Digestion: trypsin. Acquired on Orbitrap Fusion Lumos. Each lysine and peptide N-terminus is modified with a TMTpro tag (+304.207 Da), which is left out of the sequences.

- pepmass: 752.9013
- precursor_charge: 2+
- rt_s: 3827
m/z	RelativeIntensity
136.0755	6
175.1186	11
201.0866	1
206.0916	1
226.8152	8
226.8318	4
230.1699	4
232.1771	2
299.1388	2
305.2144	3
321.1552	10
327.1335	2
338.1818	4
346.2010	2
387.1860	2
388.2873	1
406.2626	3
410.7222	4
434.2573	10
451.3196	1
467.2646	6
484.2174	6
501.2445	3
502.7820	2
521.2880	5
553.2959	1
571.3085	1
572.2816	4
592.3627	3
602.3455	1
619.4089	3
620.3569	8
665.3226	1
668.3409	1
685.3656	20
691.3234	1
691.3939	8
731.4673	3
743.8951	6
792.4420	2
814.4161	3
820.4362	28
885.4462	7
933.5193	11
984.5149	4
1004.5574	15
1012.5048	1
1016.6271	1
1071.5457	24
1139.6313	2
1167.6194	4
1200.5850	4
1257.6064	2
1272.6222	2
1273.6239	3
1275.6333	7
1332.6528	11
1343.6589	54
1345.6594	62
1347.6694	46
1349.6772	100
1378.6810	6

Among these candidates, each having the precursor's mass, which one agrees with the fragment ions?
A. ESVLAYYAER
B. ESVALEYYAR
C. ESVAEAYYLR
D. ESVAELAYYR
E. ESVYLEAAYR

Answer: D
b and y ions matched to peaks: 7 for A, 11 for B, 11 for C, 17 for D and 9 for E.

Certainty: 99%
Interpreted peaks:
ion	m/z
immonium Y	136.0755
y1	175.1186
tag ion	305.2144
y2-NH3	321.1552
y2	338.1818
internal-SVAE	387.1860
a1	406.2626
b1	434.2573
y3-NH3	484.2174
y3	501.2445
b2	521.2880
y4	572.2816
a3	592.3627
b3-H2O	602.3455
b3	620.3569
y5-NH3	668.3409
y5	685.3656
b4	691.3939
precursor-H2O(2+)	743.8951
a5	792.4420
y6	814.4161
b5	820.4362
y7	885.4462
b6	933.5193
y8	984.5149
b7	1004.5574
y9	1071.5457
a8	1139.6313
b8	1167.6194